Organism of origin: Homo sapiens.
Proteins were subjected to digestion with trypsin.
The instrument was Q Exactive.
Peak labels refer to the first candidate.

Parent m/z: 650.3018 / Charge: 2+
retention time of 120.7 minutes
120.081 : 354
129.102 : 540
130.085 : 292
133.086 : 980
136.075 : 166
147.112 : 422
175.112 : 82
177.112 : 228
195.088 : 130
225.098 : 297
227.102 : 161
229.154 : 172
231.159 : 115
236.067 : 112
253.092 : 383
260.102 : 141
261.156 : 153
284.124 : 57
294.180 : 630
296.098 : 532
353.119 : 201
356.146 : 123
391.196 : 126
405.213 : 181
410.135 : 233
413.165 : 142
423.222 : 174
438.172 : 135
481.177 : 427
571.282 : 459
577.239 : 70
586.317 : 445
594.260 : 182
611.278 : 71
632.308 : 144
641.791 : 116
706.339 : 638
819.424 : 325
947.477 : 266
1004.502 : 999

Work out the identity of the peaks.
y1 147.112
y2 294.180
y3 423.222
y6 706.339
y7 819.424
y9 947.477
y10 1004.502
y11 2+ 571.282
b2 296.098
b3 353.119
b4 410.135
b5 481.177
b6 594.260
y1-H2O 129.102
y1-NH3 130.085
y3-H2O 405.213
p-NH3 2+ 641.791
HG internal 195.088
PE internal 227.102
GPE internal 284.124
PEE internal 356.146
GPEE internal 413.165
immonium F 120.081

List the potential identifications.
[+43.0058]-DHGGALGPEEFK
P(correct): 90%

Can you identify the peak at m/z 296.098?
Ion b2 is the peak at m/z 296.098: the first 2 residues (DH), charge 1+.

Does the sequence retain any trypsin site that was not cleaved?
No, none.